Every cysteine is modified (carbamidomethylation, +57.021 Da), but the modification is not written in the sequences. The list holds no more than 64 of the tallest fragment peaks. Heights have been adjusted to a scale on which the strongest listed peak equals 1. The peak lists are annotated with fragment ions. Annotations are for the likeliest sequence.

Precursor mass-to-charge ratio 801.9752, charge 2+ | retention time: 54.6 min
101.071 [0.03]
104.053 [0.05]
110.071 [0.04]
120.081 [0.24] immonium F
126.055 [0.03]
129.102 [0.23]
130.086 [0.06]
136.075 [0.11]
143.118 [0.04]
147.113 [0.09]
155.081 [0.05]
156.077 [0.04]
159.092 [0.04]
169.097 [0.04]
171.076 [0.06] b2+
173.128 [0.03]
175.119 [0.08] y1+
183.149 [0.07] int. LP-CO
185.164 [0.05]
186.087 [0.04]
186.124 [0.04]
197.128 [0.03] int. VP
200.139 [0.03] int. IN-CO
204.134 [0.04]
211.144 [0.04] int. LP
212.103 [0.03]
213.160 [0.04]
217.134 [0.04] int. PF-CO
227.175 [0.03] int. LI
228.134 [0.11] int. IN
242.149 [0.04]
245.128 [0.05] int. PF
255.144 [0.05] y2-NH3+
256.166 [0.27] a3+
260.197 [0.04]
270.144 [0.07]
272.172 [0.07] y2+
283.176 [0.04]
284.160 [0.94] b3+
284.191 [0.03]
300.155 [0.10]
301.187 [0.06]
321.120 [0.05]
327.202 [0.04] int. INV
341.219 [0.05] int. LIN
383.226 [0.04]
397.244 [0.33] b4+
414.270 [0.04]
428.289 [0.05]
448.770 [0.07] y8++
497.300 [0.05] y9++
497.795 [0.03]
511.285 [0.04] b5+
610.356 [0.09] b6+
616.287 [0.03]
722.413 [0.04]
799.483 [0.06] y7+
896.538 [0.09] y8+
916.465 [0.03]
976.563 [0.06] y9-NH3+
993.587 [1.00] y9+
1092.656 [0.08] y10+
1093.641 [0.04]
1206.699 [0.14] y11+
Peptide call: [Acetyl]-GALINVPPPFLGLPR, confident, 99%
Modifications: acetylation on the N-terminus
Formula: C77H123N19O18
Backbone bonds with an ion: 9 of 14
Organism: Homo sapiens
Precursor neutral mass: 1601.936 Da

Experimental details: The sample comes from Homo sapiens. Sample details: run type: fraction series; material: post-mortem brain tissue; clinical group: dementia; fraction: ERLIC fraction 04. Cleaved with trypsin. MS/MS fragmentation: HCD.